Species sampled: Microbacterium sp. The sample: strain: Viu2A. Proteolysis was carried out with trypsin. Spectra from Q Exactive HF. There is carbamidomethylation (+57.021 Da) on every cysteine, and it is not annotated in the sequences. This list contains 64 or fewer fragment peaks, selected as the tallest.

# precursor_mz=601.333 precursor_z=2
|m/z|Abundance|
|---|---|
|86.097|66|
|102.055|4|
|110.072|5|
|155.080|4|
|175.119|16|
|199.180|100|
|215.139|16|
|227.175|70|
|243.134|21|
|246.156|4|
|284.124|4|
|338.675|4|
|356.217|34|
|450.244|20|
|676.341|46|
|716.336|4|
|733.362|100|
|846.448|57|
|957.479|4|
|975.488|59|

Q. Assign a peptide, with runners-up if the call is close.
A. {"LLELGPEGFAR": 0.99}

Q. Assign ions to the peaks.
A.
86.097,immonium L/I
102.055,immonium E
155.080,internal GP
175.119,y1
199.180,a2
215.139,internal LE-28
227.175,b2
243.134,internal LE
246.156,y2
284.124,internal GPE
338.675,y6^2+
356.217,b3
450.244,y4
676.341,y6
716.336,y7-17
733.362,y7
846.448,y8
957.479,y9-18
975.488,y9

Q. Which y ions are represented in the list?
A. y1, y2, y4, y6, y7, y8 and y9.